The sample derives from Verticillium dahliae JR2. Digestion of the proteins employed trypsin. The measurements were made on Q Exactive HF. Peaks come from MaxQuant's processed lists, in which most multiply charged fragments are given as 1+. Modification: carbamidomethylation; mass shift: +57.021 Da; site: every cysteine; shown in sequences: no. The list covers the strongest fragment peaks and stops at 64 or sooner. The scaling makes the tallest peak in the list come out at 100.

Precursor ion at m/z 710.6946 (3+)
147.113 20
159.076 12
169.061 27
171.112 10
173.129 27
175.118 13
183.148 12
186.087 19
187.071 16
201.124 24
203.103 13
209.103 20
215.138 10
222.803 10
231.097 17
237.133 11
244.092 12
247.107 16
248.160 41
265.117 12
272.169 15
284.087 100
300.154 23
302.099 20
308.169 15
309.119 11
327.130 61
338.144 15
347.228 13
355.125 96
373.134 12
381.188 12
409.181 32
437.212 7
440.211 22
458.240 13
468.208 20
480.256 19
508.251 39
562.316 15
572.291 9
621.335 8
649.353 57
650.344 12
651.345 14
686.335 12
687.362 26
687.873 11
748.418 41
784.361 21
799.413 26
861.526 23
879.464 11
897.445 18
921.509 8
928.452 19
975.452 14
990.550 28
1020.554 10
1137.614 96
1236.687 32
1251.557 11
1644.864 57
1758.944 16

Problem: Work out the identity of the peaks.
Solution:
y1	147.113
a2	159.076
b2-18	169.061
int. TV-28	173.129
b2	187.071
int. TV	201.124
int. AH	209.103
int. HV	237.133
int. GDA	244.092
y2	248.160
b3-18	284.087
int. DAL	300.154
b3	302.099
int. AHV	308.169
int. EAH	338.144
y3	347.228
b4-18	355.125
b4	373.134
int. AEAH	409.181
int. EAHV	437.212
b5-18	468.208
y5	562.316
y6	649.353
y12^2	687.362
y7	748.418
y16^2	879.464
b10-18	975.452
y9	990.550
y10	1137.614
y11	1236.687
b12-18	1251.557
y15	1644.864

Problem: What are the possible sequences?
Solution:
1. EGDALAEAHVFELVSNTVTK (0.99)